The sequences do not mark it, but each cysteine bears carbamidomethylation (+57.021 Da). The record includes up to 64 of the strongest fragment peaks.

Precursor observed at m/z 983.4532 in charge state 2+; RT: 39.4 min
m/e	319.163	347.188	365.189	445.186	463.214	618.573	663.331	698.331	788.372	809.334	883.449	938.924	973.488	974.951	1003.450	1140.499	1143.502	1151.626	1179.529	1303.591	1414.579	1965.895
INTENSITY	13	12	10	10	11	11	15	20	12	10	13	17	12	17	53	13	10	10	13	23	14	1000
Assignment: SLYVAEYHSEPVEDEKA - fairly confident, 90%
Mods: none
Monoisotopic mass: 1964.9004 Da
Mass error: -4.3 ppm
Bond coverage: 6 of 16
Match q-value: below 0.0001
Protein match: Probable ATP-dependent RNA helicase DDX6 (DDX6, E1BDM8)
Protein positions: 467-483
Organism: Bos taurus
Observed mass: 1964.892 Da
Residues whose order the peaks leave open: S1-E6, S9-E10, P11-D14, E15-K16
Ions assigned: 1965.895 = prec+, 1003.450 = y9+, 1303.591 = y11+, 974.951 = prec-NH3++, 938.924 = b16++, 663.331 = b6+, 1414.579 = y12-H2O+, 1140.499 = y10+, 1179.529 = b10+, 347.188 = y3+, 445.186 = y4-NH3+

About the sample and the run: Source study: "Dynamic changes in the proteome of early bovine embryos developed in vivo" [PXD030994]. Sample: Bos taurus. Protease: trypsin. Mass spectrometer: timsTOF Pro.